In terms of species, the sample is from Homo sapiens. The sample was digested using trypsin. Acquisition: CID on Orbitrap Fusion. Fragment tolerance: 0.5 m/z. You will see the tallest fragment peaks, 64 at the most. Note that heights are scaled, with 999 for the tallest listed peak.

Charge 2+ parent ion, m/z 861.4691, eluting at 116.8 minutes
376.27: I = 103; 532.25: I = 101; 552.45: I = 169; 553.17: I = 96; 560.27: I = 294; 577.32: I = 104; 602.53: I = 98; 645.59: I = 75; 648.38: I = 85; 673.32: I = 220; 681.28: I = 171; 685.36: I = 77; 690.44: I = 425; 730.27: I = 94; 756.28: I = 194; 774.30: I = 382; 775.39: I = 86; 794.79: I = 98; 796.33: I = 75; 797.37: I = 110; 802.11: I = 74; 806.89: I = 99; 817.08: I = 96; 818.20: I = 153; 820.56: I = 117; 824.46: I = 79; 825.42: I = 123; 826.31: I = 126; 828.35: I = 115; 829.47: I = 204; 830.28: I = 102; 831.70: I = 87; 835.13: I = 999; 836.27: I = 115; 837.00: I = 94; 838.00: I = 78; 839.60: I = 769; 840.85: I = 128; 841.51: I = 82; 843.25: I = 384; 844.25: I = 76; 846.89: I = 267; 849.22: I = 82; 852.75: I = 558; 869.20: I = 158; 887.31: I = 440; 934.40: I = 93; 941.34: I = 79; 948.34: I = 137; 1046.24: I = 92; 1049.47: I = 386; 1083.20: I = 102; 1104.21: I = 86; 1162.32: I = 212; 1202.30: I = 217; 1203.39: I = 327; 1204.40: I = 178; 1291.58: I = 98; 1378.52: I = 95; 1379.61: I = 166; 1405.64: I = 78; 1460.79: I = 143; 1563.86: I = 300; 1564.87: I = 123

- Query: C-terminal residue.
  Arginine, written R.

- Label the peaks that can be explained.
  532.25 [a3] | 560.27 [b3] | 673.32 [b4] | 756.28 [b5-H2O] | 774.30 [b5] | 775.39 [b5 isotope] | 818.20 [y7-NH3] | 835.13 [y7] | 836.27 [y7 isotope] | 852.75 [parent-H2O²⁺] | 887.31 [b6] | 948.34 [y8] | 1049.47 [y9] | 1162.32 [y10] | 1291.58 [y11] | 1405.64 [y12] | 1460.79 [b11]

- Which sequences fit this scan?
  [+229.1629]-SNEITIPVTFESR
Estimated confidence: 0.99

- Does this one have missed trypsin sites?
  None were missed.

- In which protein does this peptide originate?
  Heat shock protein beta-1 (HSPB1, P04792), residues 176 to 188.

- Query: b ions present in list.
  b3, b4, b5, b6 and b11.